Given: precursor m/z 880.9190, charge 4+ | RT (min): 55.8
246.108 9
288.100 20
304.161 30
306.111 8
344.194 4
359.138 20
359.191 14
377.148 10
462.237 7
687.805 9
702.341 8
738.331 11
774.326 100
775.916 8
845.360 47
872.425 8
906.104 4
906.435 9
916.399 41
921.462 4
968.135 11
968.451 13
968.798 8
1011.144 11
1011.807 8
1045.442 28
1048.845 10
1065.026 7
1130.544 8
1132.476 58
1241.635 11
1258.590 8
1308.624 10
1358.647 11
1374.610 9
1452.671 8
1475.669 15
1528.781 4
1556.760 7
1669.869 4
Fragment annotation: 304.161 y2 +ER, 774.326 y6, 845.360 y7 +A, 916.399 y8 +A, 1045.442 y9 +E, 1132.476 y10 +S, 1374.610 y11 +K[+114.0429], 687.805 y11++, 1475.669 y12 +T, 738.331 y12++, 1258.590 y21++, 872.425 y22+++ +V, 1358.647 y23++ +T, 906.104 y23+++, 968.135 y25+++ +SV, 1011.144 y26+++ +E, 1048.845 y27+++ +L, 1130.544 y30+++ +SSA, 306.111 b3 +MSS, 377.148 b4 +A, 906.435 b9, 288.100 b3-H2O, 359.138 b4-H2O, 921.462 b17-H2O++, 1065.026 b20-H2O++, 246.108 int. SSA, 344.194 int. TK[+114.0429], 359.191 int. SSAL
Proposed sequence: MSSALESVTVNNRPLEMSVTK[+114.0429]SEAAPEEDER
ID confidence: secure
Also possible: none found
Monoisotopic mass: 3519.6457 Da; Matched intensity: 85%; Bonds covered: 16 of 30; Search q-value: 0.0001; Taxon: Mus musculus; Measured neutral mass: 3519.647 Da

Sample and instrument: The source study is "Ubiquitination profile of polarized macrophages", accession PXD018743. Sample source (organism): Mus musculus. Sample details: material: macrophages; treatment: lipopolysaccharide; extract: K-ε-GG ubiquitin remnant peptide enrichment. The digesting enzyme was trypsin. Instrument: Q Exactive; fragmentation: HCD.